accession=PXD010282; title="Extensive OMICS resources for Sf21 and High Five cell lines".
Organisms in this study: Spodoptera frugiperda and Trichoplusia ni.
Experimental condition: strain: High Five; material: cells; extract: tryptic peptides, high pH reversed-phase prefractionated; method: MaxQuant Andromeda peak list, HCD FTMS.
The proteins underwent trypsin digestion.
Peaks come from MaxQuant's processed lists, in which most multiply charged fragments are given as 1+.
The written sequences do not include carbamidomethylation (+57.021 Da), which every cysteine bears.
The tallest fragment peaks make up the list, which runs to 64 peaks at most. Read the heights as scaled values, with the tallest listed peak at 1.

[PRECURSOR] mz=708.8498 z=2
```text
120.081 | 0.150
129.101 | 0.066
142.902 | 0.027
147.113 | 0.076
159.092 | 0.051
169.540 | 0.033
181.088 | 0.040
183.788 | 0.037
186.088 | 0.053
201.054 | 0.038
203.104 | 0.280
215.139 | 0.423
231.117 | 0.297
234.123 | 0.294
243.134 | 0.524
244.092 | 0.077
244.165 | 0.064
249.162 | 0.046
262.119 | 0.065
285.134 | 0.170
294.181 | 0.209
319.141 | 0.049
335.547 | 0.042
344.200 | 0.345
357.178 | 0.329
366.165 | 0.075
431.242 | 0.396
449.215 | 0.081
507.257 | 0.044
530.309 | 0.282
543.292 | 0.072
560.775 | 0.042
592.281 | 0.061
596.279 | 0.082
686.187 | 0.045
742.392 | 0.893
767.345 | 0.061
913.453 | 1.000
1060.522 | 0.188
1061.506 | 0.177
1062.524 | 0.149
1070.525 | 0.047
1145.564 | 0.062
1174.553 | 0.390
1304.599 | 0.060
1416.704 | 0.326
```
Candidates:
#1 IENFGNPDVHFK, probability 99%
PTMs: none
Formula: C65H93N17O19
Precursor error: +1.2 ppm
Intensity explained: 69%
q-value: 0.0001
Source protein: Uncharacterized protein LOC113495061 isoform X1 (LOC113495061, A0A7E5VME9)
Stretches of unproven order: I1-E2, G5-N6, P7-D8
Interpreted peaks: 120.081 [imm. F]; 129.101 [y1-H2O+]; 147.113 [y1+]; 215.139 [a2+]; 234.123 [int NF-CO]; 243.134 [b2+]; 244.092 [int EN]; 262.119 [int NF]; 285.134 [int HF]; 294.181 [y2+]; 319.141 [int NFG]; 357.178 [b3+]; 431.242 [y3+]; 449.215 [int PDVH]; 530.309 [y4+]; 596.279 [int PDVHF]; 742.392 [y6+]; 913.453 [y8+]; 1060.522 [y9+]; 1174.553 [y10+]